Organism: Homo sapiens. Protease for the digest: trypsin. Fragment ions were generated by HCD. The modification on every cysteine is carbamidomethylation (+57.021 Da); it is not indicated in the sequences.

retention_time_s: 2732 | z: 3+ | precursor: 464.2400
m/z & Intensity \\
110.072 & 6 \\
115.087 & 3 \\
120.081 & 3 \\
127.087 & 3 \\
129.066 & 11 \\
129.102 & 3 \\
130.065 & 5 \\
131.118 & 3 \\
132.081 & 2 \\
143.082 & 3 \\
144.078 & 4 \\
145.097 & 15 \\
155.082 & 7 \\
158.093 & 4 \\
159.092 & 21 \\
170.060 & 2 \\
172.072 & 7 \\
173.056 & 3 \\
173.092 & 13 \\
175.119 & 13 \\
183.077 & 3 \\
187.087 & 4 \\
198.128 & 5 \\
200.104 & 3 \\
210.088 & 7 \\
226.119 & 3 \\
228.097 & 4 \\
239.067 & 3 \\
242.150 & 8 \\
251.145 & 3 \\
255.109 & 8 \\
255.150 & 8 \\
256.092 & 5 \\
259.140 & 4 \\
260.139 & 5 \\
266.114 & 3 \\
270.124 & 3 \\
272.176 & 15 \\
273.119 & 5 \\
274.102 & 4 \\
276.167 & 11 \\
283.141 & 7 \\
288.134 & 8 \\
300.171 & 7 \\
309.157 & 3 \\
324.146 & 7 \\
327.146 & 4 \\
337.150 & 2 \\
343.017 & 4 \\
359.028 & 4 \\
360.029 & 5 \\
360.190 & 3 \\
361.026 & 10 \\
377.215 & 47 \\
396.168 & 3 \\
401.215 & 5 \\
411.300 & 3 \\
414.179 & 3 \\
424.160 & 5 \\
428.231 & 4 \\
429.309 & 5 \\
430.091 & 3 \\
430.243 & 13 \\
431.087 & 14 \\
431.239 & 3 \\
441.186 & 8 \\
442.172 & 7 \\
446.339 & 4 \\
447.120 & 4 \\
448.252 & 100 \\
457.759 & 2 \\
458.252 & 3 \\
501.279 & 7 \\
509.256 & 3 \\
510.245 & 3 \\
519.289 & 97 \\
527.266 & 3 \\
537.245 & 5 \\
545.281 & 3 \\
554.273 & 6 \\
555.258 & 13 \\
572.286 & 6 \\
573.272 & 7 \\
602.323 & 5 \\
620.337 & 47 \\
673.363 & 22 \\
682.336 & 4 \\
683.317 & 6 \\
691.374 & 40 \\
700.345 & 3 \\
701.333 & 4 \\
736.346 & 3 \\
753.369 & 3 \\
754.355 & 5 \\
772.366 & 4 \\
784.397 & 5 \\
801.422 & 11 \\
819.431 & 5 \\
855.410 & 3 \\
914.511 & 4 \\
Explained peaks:
175.119,y1 +R
276.167,y2 +T
377.215,y3 +T
448.252,y4 +A
519.289,y5 +A
620.337,y6 +T
691.374,y7 +A
819.431,y8 +Q
172.072,b2 +NG
273.119,b3 +T
572.286,b5 +WL
700.345,b6 +Q
158.093,y1-NH3
259.140,y2-NH3
360.190,y3-NH3
430.243,y4-H2O
501.279,y5-H2O
251.145,y5-H2O^2
602.323,y6-H2O
673.363,y7-H2O
801.422,y8-H2O
401.215,y8-H2O^2
914.511,y9-H2O
457.759,y9-H2O^2
458.252,y9-NH3^2
255.109,b3-H2O
256.092,b3-NH3
441.186,b4-H2O
442.172,b4-NH3
554.273,b5-H2O
555.258,b5-NH3
682.336,b6-H2O
683.317,b6-NH3
753.369,b7-H2O
754.355,b7-NH3
144.078,a2
115.087,int AA-CO
143.082,int AA
145.097,int AT-CO
155.082,int AT-H2O
173.092,int AT
200.104,int QA
242.150,int LQ
260.139,int TW-CO
270.124,int TW-H2O
272.176,int WL-CO
288.134,int TW
300.171,int WL
428.231,int WLQ
159.092,imm W
Top candidate: NGTWLQATAATTR, secure, 99%
Mods: none
Monoisotopic mass: 1389.7001 Da
Precursor error: -1.4 ppm
Bond coverage: 10 of 12